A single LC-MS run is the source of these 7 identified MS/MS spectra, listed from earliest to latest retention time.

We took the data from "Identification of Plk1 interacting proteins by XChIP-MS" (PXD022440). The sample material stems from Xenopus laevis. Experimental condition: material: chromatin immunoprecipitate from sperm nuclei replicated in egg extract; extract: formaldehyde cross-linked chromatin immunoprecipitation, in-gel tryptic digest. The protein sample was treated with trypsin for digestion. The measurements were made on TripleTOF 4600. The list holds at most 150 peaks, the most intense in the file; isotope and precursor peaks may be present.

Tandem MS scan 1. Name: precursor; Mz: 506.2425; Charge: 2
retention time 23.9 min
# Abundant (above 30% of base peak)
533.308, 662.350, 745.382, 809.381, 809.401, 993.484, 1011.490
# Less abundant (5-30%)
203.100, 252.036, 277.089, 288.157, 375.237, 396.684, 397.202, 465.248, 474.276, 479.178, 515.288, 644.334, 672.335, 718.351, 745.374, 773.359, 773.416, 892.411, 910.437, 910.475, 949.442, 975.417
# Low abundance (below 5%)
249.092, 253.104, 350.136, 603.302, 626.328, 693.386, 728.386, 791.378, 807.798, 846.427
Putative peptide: TTM[Oxidation]EGTSLR (prob. 99%)
Explained peaks:
b2 203.100
internal TM[Oxidation] 249.092
b3 350.136
y3 375.237
y7-17(2+) 396.684
b4 479.178
y5-18 515.288
y5 533.308
y6-18 644.334
y6 662.350
y7-64 745.382
y7-18 791.378
y7 809.381
y8-18 892.411
y8 910.437

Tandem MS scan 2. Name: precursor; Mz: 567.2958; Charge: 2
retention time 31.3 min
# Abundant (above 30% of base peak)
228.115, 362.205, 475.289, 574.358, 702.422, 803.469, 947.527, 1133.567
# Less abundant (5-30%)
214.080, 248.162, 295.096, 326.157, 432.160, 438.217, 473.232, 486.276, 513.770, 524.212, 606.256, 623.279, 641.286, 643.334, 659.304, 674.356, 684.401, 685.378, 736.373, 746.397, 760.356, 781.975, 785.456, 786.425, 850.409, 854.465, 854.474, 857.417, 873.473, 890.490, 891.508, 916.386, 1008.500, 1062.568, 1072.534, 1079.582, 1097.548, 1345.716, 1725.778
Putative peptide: ADGSTQVINTK (prob. 99%)
Explained peaks:
y2 248.162
y3 362.205
y4 475.289
y5 574.358
b7-18 641.286
b7 659.304
y6-18 684.401
y6 702.422
y7-18 785.456
y7 803.469
y8-17 873.473
y8 890.490
y9 947.527

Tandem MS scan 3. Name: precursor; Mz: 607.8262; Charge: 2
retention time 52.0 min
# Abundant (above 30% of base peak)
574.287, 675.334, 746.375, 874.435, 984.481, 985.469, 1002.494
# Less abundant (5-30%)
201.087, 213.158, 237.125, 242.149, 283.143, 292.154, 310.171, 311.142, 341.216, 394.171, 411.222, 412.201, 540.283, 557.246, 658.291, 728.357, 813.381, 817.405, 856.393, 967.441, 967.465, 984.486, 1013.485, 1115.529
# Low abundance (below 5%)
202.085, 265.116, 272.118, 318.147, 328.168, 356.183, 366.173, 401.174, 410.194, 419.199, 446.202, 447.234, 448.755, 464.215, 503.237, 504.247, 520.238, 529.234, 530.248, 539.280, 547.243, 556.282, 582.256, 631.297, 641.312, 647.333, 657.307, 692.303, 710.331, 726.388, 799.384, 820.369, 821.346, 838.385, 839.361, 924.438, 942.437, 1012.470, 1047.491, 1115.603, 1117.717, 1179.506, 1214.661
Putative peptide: VIQGAATYTYK (prob. 99%)
Explained peaks:
b2 213.158
internal TY-28 237.125
internal IQ 242.149
internal TY 265.116
y2 310.171
b3 341.216
y3 411.222
y4-18 556.282
y4 574.287
y5 675.334
y6-18 728.357
y6 746.375
y7-18 799.384
y7 817.405
y8 874.435
y9-18 984.481
y9-17 985.469
y9 1002.494

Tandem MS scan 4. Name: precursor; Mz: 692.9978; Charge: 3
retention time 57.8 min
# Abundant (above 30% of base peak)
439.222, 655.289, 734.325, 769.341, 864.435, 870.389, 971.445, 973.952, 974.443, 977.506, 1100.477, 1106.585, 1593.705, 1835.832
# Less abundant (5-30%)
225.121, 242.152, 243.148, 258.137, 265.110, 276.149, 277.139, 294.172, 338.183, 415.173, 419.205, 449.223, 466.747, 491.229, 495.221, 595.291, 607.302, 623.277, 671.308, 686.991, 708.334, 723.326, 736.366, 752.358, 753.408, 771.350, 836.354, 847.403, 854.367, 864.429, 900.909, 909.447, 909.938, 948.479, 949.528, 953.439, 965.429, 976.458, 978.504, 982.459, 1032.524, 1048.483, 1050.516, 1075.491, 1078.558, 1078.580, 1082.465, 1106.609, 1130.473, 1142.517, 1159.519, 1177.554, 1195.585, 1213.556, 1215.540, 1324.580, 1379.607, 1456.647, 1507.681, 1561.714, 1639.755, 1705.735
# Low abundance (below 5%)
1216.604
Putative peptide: IQEIHDQLETTNSEYEK (prob. 99%)
Explained peaks:
b2-17 225.121
b2 242.152
y3 439.222
internal EIHD 495.221
b10-18(2+) 595.291
y5 655.289
y11(2+) 671.308
p-18(3+) 686.991
b6 736.366
y6 769.341
b7-17 847.403
b7 864.429
y7 870.389
y8-18 953.439
y8 971.445
y16-17(2+) 973.952
b8 977.506
b8 iso1 978.504
y16(2+) 982.459
y9-18 1082.465
y9 1100.477
y10 1213.556
y11-17 1324.580
y12 1456.647
y13 1593.705
y15 1835.832

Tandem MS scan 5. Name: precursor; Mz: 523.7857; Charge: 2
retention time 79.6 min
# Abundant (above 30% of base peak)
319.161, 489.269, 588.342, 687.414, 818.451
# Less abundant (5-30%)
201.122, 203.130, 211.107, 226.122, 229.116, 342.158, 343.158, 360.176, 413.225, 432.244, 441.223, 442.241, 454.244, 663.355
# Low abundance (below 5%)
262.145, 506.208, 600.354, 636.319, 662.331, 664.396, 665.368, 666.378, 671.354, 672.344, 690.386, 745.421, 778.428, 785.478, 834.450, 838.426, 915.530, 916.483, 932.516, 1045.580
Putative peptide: EVMVVGIGDK (prob. 99%)
Explained peaks:
a2 201.122
b2-18 211.107
b2 229.116
y2 262.145
y3 319.161
y4 432.244
b4-18 441.223
y5 489.269
y6 588.342
y7 687.414
y8 818.451

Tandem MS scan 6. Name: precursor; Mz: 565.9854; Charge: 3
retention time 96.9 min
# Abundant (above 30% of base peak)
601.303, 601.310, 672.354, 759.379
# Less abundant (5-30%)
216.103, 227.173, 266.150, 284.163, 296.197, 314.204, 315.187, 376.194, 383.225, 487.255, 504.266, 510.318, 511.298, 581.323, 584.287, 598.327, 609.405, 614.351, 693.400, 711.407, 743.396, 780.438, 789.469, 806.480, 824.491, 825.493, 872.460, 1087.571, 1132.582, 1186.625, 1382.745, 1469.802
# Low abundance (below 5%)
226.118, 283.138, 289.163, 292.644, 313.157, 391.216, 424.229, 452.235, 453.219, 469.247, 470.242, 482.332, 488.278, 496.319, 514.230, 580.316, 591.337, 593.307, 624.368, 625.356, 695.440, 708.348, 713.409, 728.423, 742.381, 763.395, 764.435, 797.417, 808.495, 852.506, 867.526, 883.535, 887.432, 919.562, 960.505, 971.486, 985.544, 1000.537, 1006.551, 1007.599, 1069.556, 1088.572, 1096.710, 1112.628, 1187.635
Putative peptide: LLSPVVSQISAPQSNR (prob. 99%)
Explained peaks:
internal PQ 226.118
b2 227.173
internal SPV-18 266.150
internal SPV 284.163
y2 289.163
y5-17(2+) 292.644
b3-18 296.197
b3 314.204
y3 376.194
y5-17 584.287
y5 601.303
b6 609.405
y6 672.354
y7 759.379
b8-18 806.480
b8 824.491
b8 iso1 825.493
y8 872.460
b9-18 919.562
y9 1000.537
b10-17 1007.599
y10-18 1069.556
y10 1087.571
y10 iso1 1088.572
y11 1186.625
y11 iso1 1187.635
y13 1382.745
y14 1469.802

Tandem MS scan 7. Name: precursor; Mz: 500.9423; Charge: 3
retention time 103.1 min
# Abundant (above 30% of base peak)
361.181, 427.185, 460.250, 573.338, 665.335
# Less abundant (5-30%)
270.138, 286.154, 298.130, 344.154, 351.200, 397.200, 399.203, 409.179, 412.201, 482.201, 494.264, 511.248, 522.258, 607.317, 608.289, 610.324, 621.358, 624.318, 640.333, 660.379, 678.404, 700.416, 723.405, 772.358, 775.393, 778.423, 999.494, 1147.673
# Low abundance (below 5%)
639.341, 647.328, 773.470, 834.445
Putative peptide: VPAENVLIGEGAGFK (prob. 90%)
Explained peaks:
y3 351.200
b5 511.248
b6 610.324
y7-18 647.328
y7 665.335
b7 723.405
y8 778.423